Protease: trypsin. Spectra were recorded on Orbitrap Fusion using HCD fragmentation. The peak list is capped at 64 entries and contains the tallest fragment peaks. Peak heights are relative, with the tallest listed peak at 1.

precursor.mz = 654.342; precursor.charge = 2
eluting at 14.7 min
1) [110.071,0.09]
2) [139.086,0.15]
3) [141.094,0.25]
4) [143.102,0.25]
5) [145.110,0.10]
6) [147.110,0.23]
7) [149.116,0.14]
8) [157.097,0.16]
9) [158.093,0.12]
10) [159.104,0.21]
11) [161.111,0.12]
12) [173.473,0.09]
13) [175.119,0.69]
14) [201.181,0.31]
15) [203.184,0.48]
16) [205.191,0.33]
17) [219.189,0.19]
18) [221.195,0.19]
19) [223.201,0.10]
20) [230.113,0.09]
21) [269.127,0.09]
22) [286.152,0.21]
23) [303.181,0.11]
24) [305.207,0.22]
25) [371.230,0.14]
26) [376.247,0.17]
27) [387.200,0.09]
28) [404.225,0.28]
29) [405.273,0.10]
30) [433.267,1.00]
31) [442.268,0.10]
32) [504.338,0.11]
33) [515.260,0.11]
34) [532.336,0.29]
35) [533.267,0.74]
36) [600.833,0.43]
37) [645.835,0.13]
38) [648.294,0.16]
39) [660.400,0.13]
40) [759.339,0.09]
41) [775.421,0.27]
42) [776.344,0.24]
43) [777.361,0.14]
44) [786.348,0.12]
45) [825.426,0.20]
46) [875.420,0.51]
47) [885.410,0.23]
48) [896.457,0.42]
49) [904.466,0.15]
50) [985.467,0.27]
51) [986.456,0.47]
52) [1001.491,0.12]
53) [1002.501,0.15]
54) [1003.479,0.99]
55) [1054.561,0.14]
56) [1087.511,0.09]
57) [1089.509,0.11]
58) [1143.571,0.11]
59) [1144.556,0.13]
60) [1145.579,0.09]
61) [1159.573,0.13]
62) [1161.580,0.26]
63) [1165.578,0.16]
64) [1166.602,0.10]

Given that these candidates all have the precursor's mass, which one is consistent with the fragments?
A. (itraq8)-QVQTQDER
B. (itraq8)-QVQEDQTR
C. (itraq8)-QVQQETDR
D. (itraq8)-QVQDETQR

Answer D: (itraq8)-QVQDETQR. Ion matches (b and y): 7 for A, 9 for B, 7 for C and 12 for D.

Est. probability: 0.99
Fragment matches: 158.093 -> y1-NH3; 175.119 -> y1; 286.152 -> y2-NH3; 303.181 -> y2; 387.200 -> y3-NH3; 404.225 -> y3; 405.273 -> a1; 433.267 -> b1; 504.338 -> a2; 515.260 -> y4-H2O; 532.336 -> b2; 533.267 -> y4; 645.835 -> p-NH3++; 648.294 -> y5; 660.400 -> b3; 759.339 -> y6-NH3; 775.421 -> b4; 776.344 -> y6; 875.420 -> y7; 904.466 -> b5